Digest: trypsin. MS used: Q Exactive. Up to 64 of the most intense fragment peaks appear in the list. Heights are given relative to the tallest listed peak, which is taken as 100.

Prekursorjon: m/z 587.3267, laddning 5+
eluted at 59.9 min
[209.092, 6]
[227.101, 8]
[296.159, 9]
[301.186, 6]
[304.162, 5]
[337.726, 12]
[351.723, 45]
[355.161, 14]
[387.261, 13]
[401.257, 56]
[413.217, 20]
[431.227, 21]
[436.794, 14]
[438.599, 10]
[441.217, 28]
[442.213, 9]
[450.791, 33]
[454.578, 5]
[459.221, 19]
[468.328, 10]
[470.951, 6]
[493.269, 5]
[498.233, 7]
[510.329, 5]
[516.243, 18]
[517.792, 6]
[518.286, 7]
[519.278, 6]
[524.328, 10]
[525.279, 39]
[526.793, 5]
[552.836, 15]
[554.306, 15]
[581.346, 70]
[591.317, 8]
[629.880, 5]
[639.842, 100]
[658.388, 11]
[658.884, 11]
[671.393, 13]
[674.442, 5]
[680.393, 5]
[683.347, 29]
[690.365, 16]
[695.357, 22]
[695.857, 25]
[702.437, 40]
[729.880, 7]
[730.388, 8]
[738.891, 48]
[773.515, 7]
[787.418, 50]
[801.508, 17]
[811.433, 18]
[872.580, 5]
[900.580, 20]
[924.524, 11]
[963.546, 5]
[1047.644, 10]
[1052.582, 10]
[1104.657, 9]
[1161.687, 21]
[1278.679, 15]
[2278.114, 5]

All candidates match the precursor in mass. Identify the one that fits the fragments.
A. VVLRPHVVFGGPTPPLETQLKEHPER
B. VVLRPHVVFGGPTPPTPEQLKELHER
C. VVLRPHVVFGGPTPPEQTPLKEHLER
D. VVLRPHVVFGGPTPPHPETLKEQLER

B, VVLRPHVVFGGPTPPTPEQLKELHER. The matched b and y ions number 21 for A, 30 for B, 25 for C and 21 for D.

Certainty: 99%
Peak annotations:
y10++: 639.84
b11++: 581.35
b7++: 401.26
y13++: 787.42
y12++: 738.89
b6++: 351.72
b6: 702.44
y13+++: 525.28
b8++: 450.79
y5: 683.35
y3: 441.22
b11: 1161.69
b8: 900.58
y6: 811.43
b7: 801.51
y11++: 690.37
y4: 554.31
y10: 1278.68
b10++: 552.84
internal PEQ: 355.16
b13-H2O++: 671.39
y7: 924.52
b9++: 524.33
y8: 1052.58
b9: 1047.64
b4: 468.33
internal PTP: 296.16
b10: 1104.66
y12-H2O++ iso1: 730.39
y9++: 591.32
internal PE: 227.10
y12-H2O++: 729.88
a7: 773.52
y8-NH3++: 518.29
y8-H2O++: 517.79
internal PE-H2O: 209.09
a6: 674.44
y2: 304.16
b12++: 629.88
b13++: 680.39
a8: 872.58
y8++: 526.79